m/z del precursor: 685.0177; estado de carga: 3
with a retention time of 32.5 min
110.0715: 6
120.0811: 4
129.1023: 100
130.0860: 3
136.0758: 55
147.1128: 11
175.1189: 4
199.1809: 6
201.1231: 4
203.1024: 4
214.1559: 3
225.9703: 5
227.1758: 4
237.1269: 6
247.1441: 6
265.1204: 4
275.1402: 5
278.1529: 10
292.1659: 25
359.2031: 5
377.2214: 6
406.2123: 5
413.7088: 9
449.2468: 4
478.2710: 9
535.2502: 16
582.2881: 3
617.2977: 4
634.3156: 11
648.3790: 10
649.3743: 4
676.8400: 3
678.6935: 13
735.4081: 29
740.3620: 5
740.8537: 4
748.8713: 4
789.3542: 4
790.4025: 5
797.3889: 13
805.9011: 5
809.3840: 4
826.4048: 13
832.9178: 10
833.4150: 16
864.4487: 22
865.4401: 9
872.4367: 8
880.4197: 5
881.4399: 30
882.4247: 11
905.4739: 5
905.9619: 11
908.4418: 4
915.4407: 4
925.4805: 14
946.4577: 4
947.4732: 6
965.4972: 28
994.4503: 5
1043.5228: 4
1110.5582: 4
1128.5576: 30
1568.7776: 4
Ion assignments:
mz,ion
147.1128,y1 +K
278.1529,y2 +M
377.2214,y3 +V
478.2710,y4 +T
648.3790,y6 +GL
735.4081,y7 +S
864.4487,y8 +E
965.4972,y9 +T
1128.5576,y10 +Y
832.9178,y15++
881.4399,y16++ +P
292.1659,b2 +YK
826.4048,b7
413.7088,b7++
925.4805,b8 +V
129.1023,y1-H2O
130.0860,y1-NH3
359.2031,y7-H2O++
1110.5582,y10-H2O
872.4367,y16-H2O++
275.1402,b2-NH3
809.3840,b7-NH3
201.1231,internal TV
265.1204,internal YT
535.2502,internal PPPNE
634.3156,internal PPPNEV
136.0758,immonium Y
833.4150,y15++ iso1
Sequence: YKPPPNEVYTESGLTVMK (very strong, 99%)
PTMs: none; Calculated monoisotopic mass: 2052.0238 Da; Explained intensity: 71%; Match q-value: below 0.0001; Order not fixed by the main ion series: Y1-K2, P4-E7, G13-L14

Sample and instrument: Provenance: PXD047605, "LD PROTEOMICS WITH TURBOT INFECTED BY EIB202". The sample was prepared from Scophthalmus maximus. Sample conditions: material: liver lipid droplets; time: 48 hours post-injection; treatment: PBS injection (control). Digestion of the proteins employed trypsin. Spectra from Q Exactive HF, fragmentation method HCD.